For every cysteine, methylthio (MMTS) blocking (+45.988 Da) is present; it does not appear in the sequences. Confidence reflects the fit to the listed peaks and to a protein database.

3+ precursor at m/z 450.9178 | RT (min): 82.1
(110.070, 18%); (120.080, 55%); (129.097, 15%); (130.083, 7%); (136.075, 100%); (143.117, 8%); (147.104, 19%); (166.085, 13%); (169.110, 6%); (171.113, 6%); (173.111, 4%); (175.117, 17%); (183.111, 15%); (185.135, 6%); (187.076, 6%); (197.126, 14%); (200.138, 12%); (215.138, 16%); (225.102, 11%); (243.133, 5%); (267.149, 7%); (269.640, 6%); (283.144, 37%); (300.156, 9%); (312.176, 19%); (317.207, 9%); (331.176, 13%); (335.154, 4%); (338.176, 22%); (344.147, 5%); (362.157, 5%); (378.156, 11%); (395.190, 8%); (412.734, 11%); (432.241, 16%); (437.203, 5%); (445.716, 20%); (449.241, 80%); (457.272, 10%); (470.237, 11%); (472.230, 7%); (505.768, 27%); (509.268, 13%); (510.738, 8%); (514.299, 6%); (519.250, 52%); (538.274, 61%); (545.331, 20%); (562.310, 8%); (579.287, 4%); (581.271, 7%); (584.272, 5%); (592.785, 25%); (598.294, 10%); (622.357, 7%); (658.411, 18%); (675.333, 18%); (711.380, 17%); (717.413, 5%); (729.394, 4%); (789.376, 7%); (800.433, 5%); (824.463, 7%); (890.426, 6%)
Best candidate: QVIGEILQHADK 90%
Modified residues: none
Elemental formula: C59H99N17O19
Calculated monoisotopic mass: 1349.7303 Da
Explained intensity: 15%
Backbone bonds with an ion: 6 of 11
Neutral mass: 1349.732 Da
Assigned peaks: 505.768: y9++, 110.070: immonium H, 711.380: y6, 509.268: b5-H2O, 200.138: a2, 470.237: y4, 412.734: y7++, 598.294: y5, 562.310: y10++, 581.271: y5-NH3, 622.357: b6-H2O, 824.463: y7

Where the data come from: The sample under study is from Heligmosomoides polygyrus bakeri. Proteolytic enzyme: trypsin. Spectra were acquired on LTQ Orbitrap Elite.